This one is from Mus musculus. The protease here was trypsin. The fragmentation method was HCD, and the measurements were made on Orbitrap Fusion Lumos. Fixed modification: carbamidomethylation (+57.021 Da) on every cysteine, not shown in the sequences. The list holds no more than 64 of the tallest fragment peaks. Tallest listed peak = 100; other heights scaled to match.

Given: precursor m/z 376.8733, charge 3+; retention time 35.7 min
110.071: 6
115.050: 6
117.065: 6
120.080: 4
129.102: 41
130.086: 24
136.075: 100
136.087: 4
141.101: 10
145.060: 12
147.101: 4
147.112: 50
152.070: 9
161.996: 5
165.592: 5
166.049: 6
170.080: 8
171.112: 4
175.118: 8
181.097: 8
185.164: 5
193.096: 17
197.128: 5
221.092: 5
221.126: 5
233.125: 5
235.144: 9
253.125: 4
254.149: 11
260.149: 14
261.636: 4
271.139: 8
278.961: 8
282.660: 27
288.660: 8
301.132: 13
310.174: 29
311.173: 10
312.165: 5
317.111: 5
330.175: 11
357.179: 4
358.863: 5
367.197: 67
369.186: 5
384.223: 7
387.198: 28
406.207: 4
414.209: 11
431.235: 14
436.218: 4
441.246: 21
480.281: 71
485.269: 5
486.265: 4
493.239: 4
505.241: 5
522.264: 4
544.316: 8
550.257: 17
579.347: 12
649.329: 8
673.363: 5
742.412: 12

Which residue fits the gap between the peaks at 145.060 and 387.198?
For a gap of 242.138, the match is lysine (K) with a diglycine remnant of ubiquitin, with residue mass 242.138.

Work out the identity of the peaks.
147.11 y1+; 310.17 y2+; 367.20 y3+; 480.28 y4+; 579.35 y5+; 742.41 y6+; 145.06 b2+; 387.20 b3+; 550.26 b4+; 649.33 b5+; 129.10 y1-H2O+; 130.09 y1-NH3+; 369.19 b3-H2O+; 117.07 a2+; 522.26 a4+; 171.11 internal-LG; 193.10 internal-GY-CO; 221.09 internal-GY; 406.21 internal-K[GG]Y; 136.08 imm(Y)

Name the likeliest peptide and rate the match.
- SGK[GG]YVLGYK [almost certain]

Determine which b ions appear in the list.
b2, b3, b4 and b5.

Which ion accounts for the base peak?
Ion imm(Y) is the peak at m/z 136.075: the immonium ion of tyrosine.

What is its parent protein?
Large ribosomal subunit protein eL30 (Rpl30, P62889), residues 24 to 32.